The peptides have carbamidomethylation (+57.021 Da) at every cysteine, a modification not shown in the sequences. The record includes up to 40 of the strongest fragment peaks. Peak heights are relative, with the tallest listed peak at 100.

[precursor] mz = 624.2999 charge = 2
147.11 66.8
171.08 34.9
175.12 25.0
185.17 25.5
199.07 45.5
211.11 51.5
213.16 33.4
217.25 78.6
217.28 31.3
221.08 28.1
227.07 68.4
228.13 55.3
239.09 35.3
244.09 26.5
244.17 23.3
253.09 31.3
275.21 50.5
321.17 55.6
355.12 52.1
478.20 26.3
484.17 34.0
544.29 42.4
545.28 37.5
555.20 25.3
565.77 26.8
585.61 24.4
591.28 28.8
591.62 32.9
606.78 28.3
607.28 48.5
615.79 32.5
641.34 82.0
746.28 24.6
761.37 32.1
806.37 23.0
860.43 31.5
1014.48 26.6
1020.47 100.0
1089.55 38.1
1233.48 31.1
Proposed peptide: VQCVQEVEEK
Match confidence: high
Modified residues: only the fixed ones; Elemental formula: C51H86N14O20S; Monoisotopic mass: 1246.5864 Da; Precursor mass error: -0.9 ppm; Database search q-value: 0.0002; Taxon: Bos taurus; Order taken from the database: V1-Q2, C3-V4, Q5-E9
Fragment matches:
147.11	y1
211.11	b2-NH3
228.13	b2
615.79	precursor-NH3++
761.37	y6
1020.47	y8

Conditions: Sample from Bos taurus. Experimental condition: material: testes parenchyma. Proteins were cut into peptides with trypsin. Mass spectrometer Q Exactive, fragmentation HCD.